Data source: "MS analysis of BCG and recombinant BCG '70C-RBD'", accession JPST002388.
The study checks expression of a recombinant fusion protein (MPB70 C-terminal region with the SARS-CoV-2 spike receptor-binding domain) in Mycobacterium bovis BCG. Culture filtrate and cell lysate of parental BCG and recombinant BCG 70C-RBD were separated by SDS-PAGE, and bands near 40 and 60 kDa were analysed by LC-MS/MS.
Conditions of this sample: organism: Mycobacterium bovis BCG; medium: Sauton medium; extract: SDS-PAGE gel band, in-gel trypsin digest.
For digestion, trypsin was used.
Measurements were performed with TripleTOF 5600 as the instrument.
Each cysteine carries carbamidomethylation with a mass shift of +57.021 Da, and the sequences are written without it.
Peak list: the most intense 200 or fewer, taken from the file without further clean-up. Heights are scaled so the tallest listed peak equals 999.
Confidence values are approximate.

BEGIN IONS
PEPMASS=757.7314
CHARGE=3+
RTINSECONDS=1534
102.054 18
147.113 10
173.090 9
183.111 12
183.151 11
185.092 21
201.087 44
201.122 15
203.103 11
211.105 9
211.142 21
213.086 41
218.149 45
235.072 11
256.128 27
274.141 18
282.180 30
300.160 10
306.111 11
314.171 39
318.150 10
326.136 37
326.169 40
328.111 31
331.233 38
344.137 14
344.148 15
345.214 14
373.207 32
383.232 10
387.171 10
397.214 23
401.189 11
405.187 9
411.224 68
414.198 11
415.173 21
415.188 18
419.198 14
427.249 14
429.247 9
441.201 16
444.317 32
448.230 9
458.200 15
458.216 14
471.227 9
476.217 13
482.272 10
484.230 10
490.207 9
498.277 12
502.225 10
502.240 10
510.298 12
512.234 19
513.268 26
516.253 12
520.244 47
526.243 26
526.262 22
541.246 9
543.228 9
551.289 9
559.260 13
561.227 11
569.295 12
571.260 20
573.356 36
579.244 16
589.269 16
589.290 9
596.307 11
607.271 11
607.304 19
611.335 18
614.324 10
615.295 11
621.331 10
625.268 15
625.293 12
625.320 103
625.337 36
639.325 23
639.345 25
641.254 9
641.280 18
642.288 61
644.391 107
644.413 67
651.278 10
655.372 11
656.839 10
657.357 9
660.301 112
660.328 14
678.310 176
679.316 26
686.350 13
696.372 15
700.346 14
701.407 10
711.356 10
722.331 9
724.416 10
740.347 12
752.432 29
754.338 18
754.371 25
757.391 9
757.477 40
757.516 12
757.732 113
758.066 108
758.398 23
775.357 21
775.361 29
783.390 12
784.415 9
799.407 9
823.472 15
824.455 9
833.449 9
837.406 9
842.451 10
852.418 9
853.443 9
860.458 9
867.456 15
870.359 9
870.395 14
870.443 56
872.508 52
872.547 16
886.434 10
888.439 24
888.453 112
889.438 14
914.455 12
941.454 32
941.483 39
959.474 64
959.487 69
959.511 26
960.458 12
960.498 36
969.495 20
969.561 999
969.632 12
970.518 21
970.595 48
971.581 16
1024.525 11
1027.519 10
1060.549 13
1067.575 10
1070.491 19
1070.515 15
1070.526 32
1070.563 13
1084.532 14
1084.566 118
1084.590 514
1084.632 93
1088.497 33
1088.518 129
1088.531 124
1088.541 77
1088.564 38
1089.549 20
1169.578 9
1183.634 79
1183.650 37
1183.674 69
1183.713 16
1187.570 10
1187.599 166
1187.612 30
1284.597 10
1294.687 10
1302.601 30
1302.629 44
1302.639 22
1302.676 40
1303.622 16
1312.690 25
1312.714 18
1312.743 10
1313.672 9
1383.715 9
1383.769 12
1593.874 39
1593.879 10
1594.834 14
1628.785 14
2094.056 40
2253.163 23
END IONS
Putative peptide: TTAVM[+15.9949]SAPLAEVDPDIAELLAK (99%)
Mods: oxidation on M5
Chemical formula: C99H167N23O35S
Calculated monoisotopic mass: 2270.1716 Da
Share of listed intensity explained: 60%
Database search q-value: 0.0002
Measured neutral mass: 2270.172 Da
Ions assigned: 147.113: y1, 218.149: y2, 331.233: y3, 444.317: y4, 573.356: y5, 644.391: y6, 872.508: y8, 969.561: y9, 1084.590: y10, 1183.650: y11, 1312.690: y12, 1383.715: y13, 1593.874: y15, 203.103: b2, 274.141: b3, 373.207: b4, 520.244: b5, 607.271: b6, 678.310: b7, 775.361: b8, 888.453: b9, 959.487: b10, 1088.531: b11, 1187.599: b12, 1302.629: b13, 201.122: y2-NH3, 1067.575: y10-NH3, 1294.687: y12-H2O, 824.455: y16-NH3^2, 867.456: y17-H2O^2, 185.092: b2-H2O, 256.128: b3-H2O, 502.225: b5-H2O, 589.269: b6-H2O, 660.301: b7-H2O, 870.443: b9-H2O, 941.483: b10-H2O, 1024.525: b11-CH4SO, 1070.515: b11-H2O, 1169.578: b12-H2O, 1284.597: b13-H2O, 345.214: a4, 860.458: a9, 757.732: parent^3, 173.090: int(TA), 183.151: int(PL-CO), 201.087: int(AE), 211.142: int(PL), 213.086: int(DP), 235.072: int(M[+15.9949]S), 282.180: int(APL), 306.111: int(M[+15.9949]SA), 314.171: int(LAE), 318.150: int(AVM[+15.9949]), 326.169: int(PDI), 328.111: int(DPD), 411.224: int(PLAE), 419.198: int(TAVM[+15.9949]), 441.201: int(EVDP), 625.320: int(PLAEVD), 102.054: imm. E, 679.316: b7 isotope, 758.066: parent^3 isotope, 758.398: parent^3 2nd isotope, 960.498: b10 isotope, 1303.622: b13 isotope